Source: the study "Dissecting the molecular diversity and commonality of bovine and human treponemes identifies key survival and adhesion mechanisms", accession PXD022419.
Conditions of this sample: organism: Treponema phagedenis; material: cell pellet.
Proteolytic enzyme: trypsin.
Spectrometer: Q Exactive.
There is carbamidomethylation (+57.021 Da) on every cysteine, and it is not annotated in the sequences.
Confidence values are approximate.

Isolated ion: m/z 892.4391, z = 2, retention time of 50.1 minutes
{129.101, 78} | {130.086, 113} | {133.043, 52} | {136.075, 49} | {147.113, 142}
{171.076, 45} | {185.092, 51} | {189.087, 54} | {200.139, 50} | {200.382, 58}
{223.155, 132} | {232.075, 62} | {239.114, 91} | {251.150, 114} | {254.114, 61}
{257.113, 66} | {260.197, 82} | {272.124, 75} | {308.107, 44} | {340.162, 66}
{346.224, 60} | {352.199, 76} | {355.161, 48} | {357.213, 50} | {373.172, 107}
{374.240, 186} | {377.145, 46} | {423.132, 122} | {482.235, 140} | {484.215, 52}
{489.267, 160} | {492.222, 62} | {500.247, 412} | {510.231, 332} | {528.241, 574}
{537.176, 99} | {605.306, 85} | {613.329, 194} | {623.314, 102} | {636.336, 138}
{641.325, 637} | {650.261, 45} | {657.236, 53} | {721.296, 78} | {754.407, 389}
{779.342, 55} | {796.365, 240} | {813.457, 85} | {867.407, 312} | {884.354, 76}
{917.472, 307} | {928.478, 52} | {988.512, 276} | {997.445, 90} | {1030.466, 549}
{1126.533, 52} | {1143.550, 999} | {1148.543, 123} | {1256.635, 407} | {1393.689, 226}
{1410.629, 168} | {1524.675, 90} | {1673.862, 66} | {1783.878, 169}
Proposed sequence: STTTHILYACFDNIK, 99%
Modified residues: only the fixed ones; Molecular formula: C79H122N20O25S; Calculated monoisotopic mass: 1782.8611 Da; Precursor neutral mass: 1782.864 Da; Order taken from the database: S1-T2
Peak assignments: 129.10 -> y(1)-H2O, 130.09 -> y(1)-NH3, 133.04 -> imm C(cam), 136.08 -> imm Y, 147.11 -> y(1), 171.08 -> b(2)-H2O, 189.09 -> b(2), 223.16 -> internal HI-CO, 232.08 -> internal AC, 239.11 -> internal TH, 251.15 -> internal HI, 260.20 -> y(2), 272.12 -> b(3)-H2O, 308.11 -> internal CF, 340.16 -> internal TTH, 352.20 -> internal THI, 357.21 -> y(3)-NH3, 373.17 -> b(4)-H2O, 374.24 -> y(3), 377.15 -> internal FDN, 423.13 -> internal CFD, 489.27 -> y(4), 500.25 -> a(5), 510.23 -> b(5)-H2O, 528.24 -> b(5), 537.18 -> internal CFDN, 613.33 -> a(6), 623.31 -> b(6)-H2O, 636.34 -> y(5), 641.33 -> b(6), 754.41 -> b(7), 779.34 -> y(6)-NH3, 796.37 -> y(6), 867.41 -> y(7), 917.47 -> b(8), 988.51 -> b(9), 1030.47 -> y(8), 1126.53 -> y(9)-NH3, 1143.55 -> y(9), 1148.54 -> b(10), 1256.64 -> y(10), 1393.69 -> y(11), 1410.63 -> b(12), 1524.68 -> b(13), 1783.88 -> prec